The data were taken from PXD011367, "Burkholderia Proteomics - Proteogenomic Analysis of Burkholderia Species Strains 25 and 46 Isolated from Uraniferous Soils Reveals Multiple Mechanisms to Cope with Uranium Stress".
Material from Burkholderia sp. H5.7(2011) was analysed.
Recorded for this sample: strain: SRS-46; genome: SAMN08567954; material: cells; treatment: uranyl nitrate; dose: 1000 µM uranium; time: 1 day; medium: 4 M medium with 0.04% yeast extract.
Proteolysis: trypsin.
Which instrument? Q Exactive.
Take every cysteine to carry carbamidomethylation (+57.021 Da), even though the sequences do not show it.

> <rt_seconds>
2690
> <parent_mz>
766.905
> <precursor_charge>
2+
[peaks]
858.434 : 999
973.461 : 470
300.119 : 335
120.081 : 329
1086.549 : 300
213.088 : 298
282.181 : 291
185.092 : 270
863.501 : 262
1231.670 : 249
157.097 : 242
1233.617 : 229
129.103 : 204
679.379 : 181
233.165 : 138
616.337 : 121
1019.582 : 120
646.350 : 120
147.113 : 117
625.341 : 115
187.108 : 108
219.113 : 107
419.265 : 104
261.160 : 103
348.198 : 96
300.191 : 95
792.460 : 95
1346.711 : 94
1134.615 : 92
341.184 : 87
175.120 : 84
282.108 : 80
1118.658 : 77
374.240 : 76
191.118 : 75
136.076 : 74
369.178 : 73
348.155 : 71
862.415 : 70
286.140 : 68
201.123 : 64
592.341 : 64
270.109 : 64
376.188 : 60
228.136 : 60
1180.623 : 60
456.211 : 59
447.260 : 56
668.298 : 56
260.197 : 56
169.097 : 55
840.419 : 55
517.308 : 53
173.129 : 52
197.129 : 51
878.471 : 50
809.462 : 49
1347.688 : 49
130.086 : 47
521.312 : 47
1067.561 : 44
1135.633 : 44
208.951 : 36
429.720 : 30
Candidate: VSLFIDPDETQIR [secure, 99%]
Cleavages seen: 8 of 12
Order taken from the database: V1-S2, P7-D8, T10-I12
Peak labels:
- immonium F, 120.081
- b2-H2O, 169.097
- internal SL-CO, 173.129
- y1, 175.120
- internal DP-CO, 185.092
- b2, 187.108
- internal SL, 201.123
- internal DP, 213.088
- internal LF-CO, 233.165
- internal LF, 261.160
- b3-H2O, 282.181
- b3, 300.191
- internal FID, 376.188
- a4, 419.265
- y7(2+), 429.720
- b4, 447.260
- y4, 517.308
- y5, 646.350
- y7-H2O, 840.419
- y7, 858.434
- y8, 973.461
- y9, 1086.549
- y10, 1233.617
- y11, 1346.711